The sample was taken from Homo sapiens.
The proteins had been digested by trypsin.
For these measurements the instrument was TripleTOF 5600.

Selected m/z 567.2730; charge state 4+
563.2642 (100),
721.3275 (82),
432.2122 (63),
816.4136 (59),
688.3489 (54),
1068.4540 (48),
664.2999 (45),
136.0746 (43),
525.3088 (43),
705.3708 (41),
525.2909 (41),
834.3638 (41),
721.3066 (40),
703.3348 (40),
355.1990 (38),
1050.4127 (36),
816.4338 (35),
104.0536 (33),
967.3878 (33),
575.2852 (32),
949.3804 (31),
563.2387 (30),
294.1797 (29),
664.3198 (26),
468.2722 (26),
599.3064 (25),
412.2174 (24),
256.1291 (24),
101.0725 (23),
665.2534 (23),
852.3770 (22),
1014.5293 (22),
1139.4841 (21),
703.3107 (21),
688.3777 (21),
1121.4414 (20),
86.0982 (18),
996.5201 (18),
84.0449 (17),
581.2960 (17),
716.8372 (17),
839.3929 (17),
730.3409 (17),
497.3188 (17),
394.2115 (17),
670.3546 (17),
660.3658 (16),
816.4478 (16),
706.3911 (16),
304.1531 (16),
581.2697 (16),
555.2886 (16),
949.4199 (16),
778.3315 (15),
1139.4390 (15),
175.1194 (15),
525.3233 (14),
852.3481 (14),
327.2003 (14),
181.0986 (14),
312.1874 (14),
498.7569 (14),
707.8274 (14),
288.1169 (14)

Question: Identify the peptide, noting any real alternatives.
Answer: IPSAVGYQPTLATDMGTMQER (99%)

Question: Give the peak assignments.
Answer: y1 at 175.1194, y3 at 432.2122, y4 at 563.2642, y5 at 664.2999, y6 at 721.3275, y7 at 852.3770, y8 at 967.3878, y9 at 1068.4540, y10 at 1139.4841, b6 at 525.3088, b7 at 688.3777, b8 at 816.4338, b10 at 1014.5293, y6-H2O at 703.3107, y7-H2O at 834.3638, y8-H2O at 949.3804, y13-H2O++ at 716.8372, b7-H2O at 670.3546, b10-H2O at 996.5201, internal-PSA at 256.1291, internal-PSAV at 355.1990, internal-PSAVG at 412.2174, internal-PSAVGY at 575.2852, internal-PTLATD at 599.3064, E-H2O immonium at 84.0449, L/I immonium at 86.0982, Q immonium at 101.0725, M immonium at 104.0536, Y immonium at 136.0746

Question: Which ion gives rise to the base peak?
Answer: The ion observed at m/z 563.2642 is y4. It represents the last 4 residues (MQER), charge 1+.

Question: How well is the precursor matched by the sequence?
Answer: Against the calculated m/z of 567.2765, the error is -6.2 ppm.

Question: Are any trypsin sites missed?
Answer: No, none.

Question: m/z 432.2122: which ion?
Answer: Assignment for m/z 432.2122: y3, i.e. the last 3 residues (QER), charge 1+.